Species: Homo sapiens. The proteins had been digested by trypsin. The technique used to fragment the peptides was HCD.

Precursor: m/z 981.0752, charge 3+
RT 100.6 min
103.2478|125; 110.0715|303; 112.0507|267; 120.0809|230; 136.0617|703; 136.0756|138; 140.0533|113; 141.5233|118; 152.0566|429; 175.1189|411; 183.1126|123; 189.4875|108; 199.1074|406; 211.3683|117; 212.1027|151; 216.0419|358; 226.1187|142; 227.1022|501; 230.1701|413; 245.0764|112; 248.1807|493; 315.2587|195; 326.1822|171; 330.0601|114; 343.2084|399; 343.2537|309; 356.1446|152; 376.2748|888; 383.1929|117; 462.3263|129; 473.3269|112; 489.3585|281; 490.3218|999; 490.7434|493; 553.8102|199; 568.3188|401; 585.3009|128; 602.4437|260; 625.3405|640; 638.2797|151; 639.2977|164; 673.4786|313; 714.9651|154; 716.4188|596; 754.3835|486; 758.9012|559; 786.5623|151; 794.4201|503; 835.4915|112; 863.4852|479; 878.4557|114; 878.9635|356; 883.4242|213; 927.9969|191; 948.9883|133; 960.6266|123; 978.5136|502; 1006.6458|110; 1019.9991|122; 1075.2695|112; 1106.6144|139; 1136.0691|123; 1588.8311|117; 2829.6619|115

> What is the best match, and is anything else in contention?
[TMT6plex]-LFPEFDDS[Phospho]DY[Phospho]DEVPEEGPGAPAR
ID confidence: 99%

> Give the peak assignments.
490.3218: b2 | 625.3405: y7 | 716.4188: b4 | 978.5136: b6 | 490.7434: y10++ | 754.3835: y8 | 863.4852: b5 | 230.1701: tag ion | 175.1189: y1 | 568.3188: y6 | 343.2084: y3 | 216.0419: Imm-Y(ph) | 343.2537: b1 | 120.0809: Imm-F | 883.4242: y9 | 315.2587: a1 | 326.1822: y3-NH3 | 356.1446: int(PEE) | 212.1027: int(GPG) | 226.1187: int(PGA) | 136.0756: Imm-Y | 462.3263: a2 | 835.4915: a5

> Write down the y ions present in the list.
y1, y3, y6, y7, y8, y9 and y10.

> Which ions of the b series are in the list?
b1, b2, b4, b5 and b6.

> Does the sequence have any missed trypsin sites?
Missed cleavages: none.